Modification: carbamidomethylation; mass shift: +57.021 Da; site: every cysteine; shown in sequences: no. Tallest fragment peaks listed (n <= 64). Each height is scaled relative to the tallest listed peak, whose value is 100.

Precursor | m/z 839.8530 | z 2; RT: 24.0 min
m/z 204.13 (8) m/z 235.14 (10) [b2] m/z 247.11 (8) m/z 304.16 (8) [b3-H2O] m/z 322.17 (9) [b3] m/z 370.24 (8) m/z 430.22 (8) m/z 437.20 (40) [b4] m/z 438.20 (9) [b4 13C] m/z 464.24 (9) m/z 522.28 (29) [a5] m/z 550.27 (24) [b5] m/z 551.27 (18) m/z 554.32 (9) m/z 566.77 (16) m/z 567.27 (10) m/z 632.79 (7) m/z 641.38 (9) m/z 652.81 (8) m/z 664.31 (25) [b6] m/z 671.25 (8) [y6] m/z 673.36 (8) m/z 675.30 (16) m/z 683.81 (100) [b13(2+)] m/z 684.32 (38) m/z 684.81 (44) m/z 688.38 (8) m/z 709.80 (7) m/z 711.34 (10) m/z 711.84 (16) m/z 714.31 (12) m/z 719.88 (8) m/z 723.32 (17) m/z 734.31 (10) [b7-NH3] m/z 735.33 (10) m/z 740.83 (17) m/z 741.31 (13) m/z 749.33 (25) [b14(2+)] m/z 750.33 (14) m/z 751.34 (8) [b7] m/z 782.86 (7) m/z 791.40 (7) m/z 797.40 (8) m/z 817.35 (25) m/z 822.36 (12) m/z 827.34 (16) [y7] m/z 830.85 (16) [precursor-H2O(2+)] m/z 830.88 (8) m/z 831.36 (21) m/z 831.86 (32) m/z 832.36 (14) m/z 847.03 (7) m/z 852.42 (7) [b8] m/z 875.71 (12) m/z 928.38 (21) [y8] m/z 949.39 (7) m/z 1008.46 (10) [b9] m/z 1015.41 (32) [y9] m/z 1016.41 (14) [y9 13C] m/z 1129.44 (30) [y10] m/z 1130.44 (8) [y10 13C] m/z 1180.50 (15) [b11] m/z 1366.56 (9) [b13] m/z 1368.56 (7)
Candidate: SFSDLNSTRGDADMY (0.99)
Elemental formula: C69H103N19O28S | Precursor mass error: -1.6 ppm | Bond coverage: 11 of 14 | Protein's organism: Homo sapiens | Precursor neutral mass: 1677.691 Da | Order taken from the database: S1-F2, G10-D11, A12-D13

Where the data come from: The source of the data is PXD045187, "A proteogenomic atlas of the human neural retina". Sample origin: Homo sapiens. Sample conditions: material: neural retina; clinical group: healthy (no visual impairment). Enzyme used for proteolysis: chymotrypsin. Instrument for these spectra: timsTOF Pro 2. Fragment tolerance: 0.5 m/z.